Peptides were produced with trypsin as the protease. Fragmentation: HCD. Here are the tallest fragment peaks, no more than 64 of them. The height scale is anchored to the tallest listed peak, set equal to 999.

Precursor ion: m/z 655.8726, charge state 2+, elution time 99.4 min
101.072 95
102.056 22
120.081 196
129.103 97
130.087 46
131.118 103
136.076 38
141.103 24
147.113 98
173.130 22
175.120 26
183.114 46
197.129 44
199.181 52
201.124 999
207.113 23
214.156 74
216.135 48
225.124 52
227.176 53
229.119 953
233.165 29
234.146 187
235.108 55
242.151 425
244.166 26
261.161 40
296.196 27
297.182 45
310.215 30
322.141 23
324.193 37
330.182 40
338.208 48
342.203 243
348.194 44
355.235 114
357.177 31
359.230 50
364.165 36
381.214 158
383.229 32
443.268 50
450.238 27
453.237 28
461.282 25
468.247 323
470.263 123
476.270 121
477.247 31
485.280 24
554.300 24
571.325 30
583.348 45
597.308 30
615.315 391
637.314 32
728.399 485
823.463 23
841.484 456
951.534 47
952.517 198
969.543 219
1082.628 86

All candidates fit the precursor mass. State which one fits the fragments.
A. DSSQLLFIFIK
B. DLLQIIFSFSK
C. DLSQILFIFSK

B = DLLQIIFSFSK. For the b and y ions, the match counts are 1 for A, 14 for B and 5 for C.

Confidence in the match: high
Annotation:
m/z 147.11: y1
m/z 234.15: y2
m/z 381.21: y3
m/z 468.25: y4
m/z 615.32: y5
m/z 728.40: y6
m/z 841.48: y7
m/z 969.54: y8
m/z 485.28: y8^2
m/z 1082.63: y9
m/z 229.12: b2
m/z 342.20: b3
m/z 470.26: b4
m/z 583.35: b5
m/z 129.10: y1-H2O
m/z 130.09: y1-NH3
m/z 216.14: y2-H2O
m/z 450.24: y4-H2O
m/z 597.31: y5-H2O
m/z 951.53: y8-H2O
m/z 952.52: y8-NH3
m/z 476.27: y8-H2O^2
m/z 324.19: b3-H2O
m/z 453.24: b4-NH3
m/z 201.12: a2
m/z 199.18: internal-LL-CO
m/z 207.11: internal-FS-CO
m/z 214.16: internal-LQ-CO
m/z 227.18: internal-LL
m/z 233.17: internal-IF-CO
m/z 235.11: internal-FS
m/z 242.15: internal-LQ
m/z 261.16: internal-IF
m/z 322.14: internal-SFS
m/z 330.18: internal-IFS-H2O
m/z 348.19: internal-IFS
m/z 355.24: internal-LLQ
m/z 101.07: immonium Q
m/z 120.08: immonium F